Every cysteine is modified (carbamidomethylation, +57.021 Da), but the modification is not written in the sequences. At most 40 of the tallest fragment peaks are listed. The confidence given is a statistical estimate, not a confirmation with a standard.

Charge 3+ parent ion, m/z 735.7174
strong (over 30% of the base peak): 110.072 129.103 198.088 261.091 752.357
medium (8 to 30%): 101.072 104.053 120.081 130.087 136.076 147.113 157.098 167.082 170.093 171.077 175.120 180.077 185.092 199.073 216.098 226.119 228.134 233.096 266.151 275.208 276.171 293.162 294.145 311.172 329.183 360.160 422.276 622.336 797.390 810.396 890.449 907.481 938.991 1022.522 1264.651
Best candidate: QSLPSVSELNKDNIEEFKK [0.99]
Modifications: none
Chemical formula: C96H157N25O34
Error: -1.0 ppm
Matched intensity: 50%
Bonds covered: 9 of 18
Protein's organism: Neurospora crassa
Measured neutral mass: 2204.130 Da
Stretches of unproven order: Q1-S2, S5-L9, N10-K11, N13-E16
Fragment assignments:
- 101.072: a1
- 120.081: Imm-F
- 129.103: y1-H2O
- 130.087: y1-NH3
- 147.113: y1
- 198.088: b2-H2O
- 199.073: b2-NH3
- 216.098: b2
- 275.208: y2
- 311.172: b3-H2O
- 329.183: b3
- 422.276: y3
- 810.396: b8-H2O
- 890.449: y15^2
- 907.481: y7
- 938.991: y16^2
- 1022.522: y8
- 1264.651: y10

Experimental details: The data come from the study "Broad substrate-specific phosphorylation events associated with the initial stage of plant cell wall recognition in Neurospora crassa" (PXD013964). The analysed material came from Neurospora crassa. Conditions of this sample: strain: FGSC 2489; genotype: wild type; medium: Vogel's salts, pre-grown on 2% sucrose; treatment: D-xylose; dose: 2 mM; time: 2 minute. Protease for the digest: trypsin. Instrument of acquisition: Q Exactive.